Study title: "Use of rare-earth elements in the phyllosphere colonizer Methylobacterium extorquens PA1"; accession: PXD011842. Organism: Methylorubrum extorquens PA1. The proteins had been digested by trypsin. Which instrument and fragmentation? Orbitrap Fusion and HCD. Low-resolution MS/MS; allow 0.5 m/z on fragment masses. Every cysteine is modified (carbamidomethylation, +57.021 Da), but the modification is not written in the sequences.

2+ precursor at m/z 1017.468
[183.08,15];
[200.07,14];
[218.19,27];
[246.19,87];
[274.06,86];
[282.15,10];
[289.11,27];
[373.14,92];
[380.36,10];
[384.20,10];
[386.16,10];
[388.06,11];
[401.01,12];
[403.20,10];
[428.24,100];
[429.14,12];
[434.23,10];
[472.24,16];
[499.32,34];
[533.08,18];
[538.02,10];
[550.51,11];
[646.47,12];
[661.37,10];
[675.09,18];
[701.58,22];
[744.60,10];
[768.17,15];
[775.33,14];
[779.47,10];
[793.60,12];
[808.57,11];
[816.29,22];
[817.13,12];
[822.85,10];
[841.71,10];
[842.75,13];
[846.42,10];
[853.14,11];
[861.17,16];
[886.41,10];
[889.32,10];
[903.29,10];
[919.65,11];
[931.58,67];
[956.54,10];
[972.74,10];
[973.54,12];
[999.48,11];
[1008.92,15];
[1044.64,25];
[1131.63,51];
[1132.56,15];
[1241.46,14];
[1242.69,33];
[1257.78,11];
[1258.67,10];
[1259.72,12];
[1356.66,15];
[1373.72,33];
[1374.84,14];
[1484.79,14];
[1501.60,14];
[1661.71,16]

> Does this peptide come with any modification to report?
No modifications to list.

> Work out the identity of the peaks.
218.19 -> y2 +AK | 428.24 -> y4 +PL | 499.32 -> y5 +A | 701.58 -> y7 +SD | 816.29 -> y8 +D | 931.58 -> y9 +D | 1044.64 -> y10 +I | 1131.63 -> y11 +S | 1259.72 -> y12 +Q | 1373.72 -> y13 +N | 1501.60 -> y14 +Q | 1661.71 -> y15 +C | 274.06 -> b2 +CL | 373.14 -> b3 +V | 533.08 -> b4 +C | 661.37 -> b5 +Q | 775.33 -> b6 +N | 903.29 -> b7 +Q | 200.07 -> y2-H2O | 1356.66 -> y13-NH3 | 886.41 -> b7-NH3 | 973.54 -> b8-NH3 | 246.19 -> a2 | 429.14 -> y4+i | 817.13 -> y8+i | 1132.56 -> y11+i | 1374.84 -> y13+i

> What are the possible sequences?
CLVCQNQSIDDSDAPLAK
P(correct): 0.99

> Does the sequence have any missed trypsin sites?
Count: 0.

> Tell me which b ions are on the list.
b2, b3, b4, b5, b6 and b7.